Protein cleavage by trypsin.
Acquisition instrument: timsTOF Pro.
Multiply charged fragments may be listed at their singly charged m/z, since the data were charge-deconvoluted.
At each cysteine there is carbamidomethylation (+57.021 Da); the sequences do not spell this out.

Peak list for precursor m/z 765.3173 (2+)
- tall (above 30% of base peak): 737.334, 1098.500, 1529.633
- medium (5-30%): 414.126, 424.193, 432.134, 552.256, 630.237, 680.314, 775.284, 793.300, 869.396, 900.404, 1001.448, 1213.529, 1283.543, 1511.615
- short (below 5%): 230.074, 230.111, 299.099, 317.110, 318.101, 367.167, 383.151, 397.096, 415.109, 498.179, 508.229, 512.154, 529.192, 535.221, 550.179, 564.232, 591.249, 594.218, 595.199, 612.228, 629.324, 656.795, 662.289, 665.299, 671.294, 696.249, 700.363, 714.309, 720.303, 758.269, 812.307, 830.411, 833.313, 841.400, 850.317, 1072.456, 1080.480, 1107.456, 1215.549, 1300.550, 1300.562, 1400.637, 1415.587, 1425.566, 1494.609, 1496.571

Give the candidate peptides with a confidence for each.
NDSDPTYGQQGHPN
Estimated confidence: very strong
Alternatives: none close

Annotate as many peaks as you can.
230.111	y2
367.167	y3
424.193	y4
552.256	y5
680.314	y6
737.334	y7
900.404	y8
1001.448	y9
1098.500	y10
1213.529	y11
1300.550	y12
1415.587	y13
230.074	b2
317.110	b3
432.134	b4
529.192	b5
630.237	b6
793.300	b7
850.317	b8
535.221	y5-NH3
720.303	y7-NH3
1080.480	y10-H2O
1283.543	y12-NH3
299.099	b3-H2O
414.126	b4-H2O
415.109	b4-NH3
512.154	b5-NH3
612.228	b6-H2O
775.284	b7-H2O
1529.633	prec

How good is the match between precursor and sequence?
The computed m/z is 765.3162; the error is therefore +1.4 ppm.

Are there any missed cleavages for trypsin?
Zero.